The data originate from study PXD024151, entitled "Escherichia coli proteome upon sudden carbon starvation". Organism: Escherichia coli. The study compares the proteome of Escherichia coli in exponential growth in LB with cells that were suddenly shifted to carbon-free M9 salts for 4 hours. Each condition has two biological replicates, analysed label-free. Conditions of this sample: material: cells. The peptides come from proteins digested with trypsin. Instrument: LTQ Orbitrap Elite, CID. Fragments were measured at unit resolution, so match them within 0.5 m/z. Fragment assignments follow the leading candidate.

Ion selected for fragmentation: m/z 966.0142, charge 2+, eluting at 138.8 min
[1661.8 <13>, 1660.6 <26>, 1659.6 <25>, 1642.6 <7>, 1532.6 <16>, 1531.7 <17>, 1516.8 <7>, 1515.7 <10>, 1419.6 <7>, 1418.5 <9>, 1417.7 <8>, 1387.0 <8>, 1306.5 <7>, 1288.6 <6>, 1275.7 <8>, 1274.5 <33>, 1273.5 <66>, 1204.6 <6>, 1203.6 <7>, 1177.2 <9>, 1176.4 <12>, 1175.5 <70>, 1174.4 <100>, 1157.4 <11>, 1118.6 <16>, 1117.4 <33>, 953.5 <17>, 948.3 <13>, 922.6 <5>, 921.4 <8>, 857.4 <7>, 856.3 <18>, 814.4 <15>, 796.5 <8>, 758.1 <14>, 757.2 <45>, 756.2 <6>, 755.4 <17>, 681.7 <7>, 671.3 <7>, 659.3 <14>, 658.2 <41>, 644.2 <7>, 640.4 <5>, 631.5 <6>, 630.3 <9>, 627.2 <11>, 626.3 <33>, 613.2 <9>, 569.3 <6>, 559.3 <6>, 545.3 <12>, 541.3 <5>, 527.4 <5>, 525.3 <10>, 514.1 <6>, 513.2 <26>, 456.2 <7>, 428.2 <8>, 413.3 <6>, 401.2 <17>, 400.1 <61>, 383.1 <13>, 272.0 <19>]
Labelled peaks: y2 at 272.0, y3 at 400.1, y4 at 513.2, y5 at 626.3, y6 at 755.4, y7 at 856.3, y9 at 1117.4, y9^2 at 559.3, y10 at 1174.4, y11 at 1273.5, y13 at 1515.7, b6 at 545.3, b7 at 658.2, b8 at 757.2, b14 at 1418.5, b15 at 1531.7, b16 at 1659.6, y3-NH3 at 383.1, y10-NH3 at 1157.4, b13-NH3 at 1288.6, b16-NH3 at 1642.6, a7 at 630.3, y3+i at 401.2, y4+i at 514.1, y5+i at 627.2, b7+i at 659.3, y6+i at 756.2, b8+i at 758.1, y7+i at 857.4, y9+i at 1118.6, y10+i at 1175.5, y11+i at 1274.5, b14+i at 1419.6, y13+i at 1516.8, b15+i at 1532.6, b16+i at 1660.6
Peptide: VGGMAEIVGFNTELLQPR
Posterior probability: 0.99
PTMs: none; Chemical formula: C85H139N23O26S; Bonds covered: 11 of 17; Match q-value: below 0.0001; Organism: Escherichia coli; Measured neutral mass: 1930.014 Da; Order taken from the database: V1-A5, F10-N11, P17-R18